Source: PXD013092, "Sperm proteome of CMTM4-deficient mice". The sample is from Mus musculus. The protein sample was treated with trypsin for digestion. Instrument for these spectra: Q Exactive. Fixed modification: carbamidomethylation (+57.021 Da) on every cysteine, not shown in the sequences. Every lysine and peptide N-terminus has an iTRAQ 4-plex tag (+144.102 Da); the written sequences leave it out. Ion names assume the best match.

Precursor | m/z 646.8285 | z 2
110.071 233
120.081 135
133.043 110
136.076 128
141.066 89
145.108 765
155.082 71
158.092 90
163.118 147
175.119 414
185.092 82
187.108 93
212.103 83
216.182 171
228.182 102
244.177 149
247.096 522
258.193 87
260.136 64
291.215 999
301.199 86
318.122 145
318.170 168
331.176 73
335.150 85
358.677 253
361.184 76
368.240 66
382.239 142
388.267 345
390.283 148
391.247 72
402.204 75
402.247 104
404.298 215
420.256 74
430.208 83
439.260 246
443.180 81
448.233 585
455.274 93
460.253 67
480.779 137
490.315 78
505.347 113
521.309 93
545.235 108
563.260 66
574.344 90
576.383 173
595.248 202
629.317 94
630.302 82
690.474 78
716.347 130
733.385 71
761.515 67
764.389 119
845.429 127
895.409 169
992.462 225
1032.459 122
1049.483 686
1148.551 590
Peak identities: whole tag 145.108, y9 1049.483, y3 448.233, y1 175.119, y8 992.462, a1 216.182, y7 895.409, b1 244.177, y2-NH3 318.122, immonium F 120.081, b7 845.429, y9-NH3 1032.459, immonium C(cam) 133.043, internal PGFQD 545.235, b4 455.274, y1-NH3 158.092, b2 301.199, y2 335.150, internal PGFQ 430.208, internal GPG 212.103, y4 563.260
Suggested sequence: VGPGFQDLCR 99%
Chemical formula: C53[13C]3H89N16[15N]O16S | Explained intensity: 39% | Cleavages seen: 8 of 9 | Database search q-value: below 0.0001 | Neutral mass: 1291.642 Da